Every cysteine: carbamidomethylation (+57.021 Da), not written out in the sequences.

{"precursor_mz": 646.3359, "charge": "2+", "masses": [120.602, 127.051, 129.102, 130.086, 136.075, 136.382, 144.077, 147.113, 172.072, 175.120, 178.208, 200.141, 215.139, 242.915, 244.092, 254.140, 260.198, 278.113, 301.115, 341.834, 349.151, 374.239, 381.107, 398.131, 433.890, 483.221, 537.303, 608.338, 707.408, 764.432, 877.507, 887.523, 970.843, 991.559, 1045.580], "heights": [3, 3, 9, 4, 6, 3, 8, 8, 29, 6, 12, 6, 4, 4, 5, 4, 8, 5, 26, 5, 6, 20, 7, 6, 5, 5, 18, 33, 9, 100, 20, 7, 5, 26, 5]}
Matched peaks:
ion	m/z
y1	147.113
y2	260.198
y3	374.239
y4	537.303
y5	608.338
y6	707.408
y7	764.432
y8	877.507
y9	991.559
b2	172.072
b3	301.115
y1-H2O	129.102
y1-NH3	130.086
b4-NH3	398.131
a2	144.077
internal-EN	244.092
internal-YN	278.113
internal-AYN	349.151
Imm-Y	136.075
Assignment: NGENLGVAYNIK [99%]
PTMs: none; Molecular formula: C56H90N16O19; Calculated mass: 1290.6568 Da; Precursor mass error: +0.3 ppm; Share of listed intensity explained: 80%; Cleavages seen: 10 of 11; Species: Trichoplusia ni; Observed mass: 1290.657 Da; Order taken from the database: N1-G2

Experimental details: The study's record names Spodoptera frugiperda and Trichoplusia ni. The sample: strain: High Five; material: cells; extract: tryptic peptides, high pH reversed-phase prefractionated; method: MaxQuant Andromeda peak list, HCD FTMS. The sample was digested using trypsin. Where isotope peaks gave a fragment's charge, it was converted to its singly charged m/z.